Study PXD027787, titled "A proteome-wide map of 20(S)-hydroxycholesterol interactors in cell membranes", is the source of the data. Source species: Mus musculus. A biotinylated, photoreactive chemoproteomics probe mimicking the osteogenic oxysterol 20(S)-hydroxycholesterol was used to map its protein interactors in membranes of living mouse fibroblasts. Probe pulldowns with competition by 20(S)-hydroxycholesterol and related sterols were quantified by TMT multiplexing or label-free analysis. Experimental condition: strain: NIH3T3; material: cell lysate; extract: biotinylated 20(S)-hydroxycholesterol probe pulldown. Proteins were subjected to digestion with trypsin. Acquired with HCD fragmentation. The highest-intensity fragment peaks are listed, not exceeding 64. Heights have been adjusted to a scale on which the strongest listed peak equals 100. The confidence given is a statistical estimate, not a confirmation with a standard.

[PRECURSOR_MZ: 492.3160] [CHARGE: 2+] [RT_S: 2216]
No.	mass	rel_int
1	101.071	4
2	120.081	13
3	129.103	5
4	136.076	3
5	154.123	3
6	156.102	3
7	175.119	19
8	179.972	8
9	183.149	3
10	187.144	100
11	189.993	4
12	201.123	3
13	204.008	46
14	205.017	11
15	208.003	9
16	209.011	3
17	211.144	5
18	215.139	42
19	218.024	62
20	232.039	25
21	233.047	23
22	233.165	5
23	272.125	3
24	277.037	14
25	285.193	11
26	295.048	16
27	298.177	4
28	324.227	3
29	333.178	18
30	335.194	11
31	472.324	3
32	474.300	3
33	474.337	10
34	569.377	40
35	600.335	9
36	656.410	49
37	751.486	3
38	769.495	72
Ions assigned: 175.119: y1; 183.149: internal-PL-CO; 187.144: a2; 201.123: internal-LS; 211.144: internal-PL; 215.139: b2; 285.193: y5^2; 298.177: internal-LSP; 324.227: internal-PLL; 472.324: y4; 569.377: y5; 656.410: y6; 751.486: y7-H2O; 769.495: y7
Leading candidate: TLLSPLLAR (0.99)
Explained intensity: 53%; Bond coverage: 5 of 8; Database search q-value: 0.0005; Protein match: Ectonucleoside triphosphate diphosphohydrolase 7 (Entpd7, Q3TCT4); Taxon: Mus musculus; Residues the ladder does not order: T1-L2, L6-A8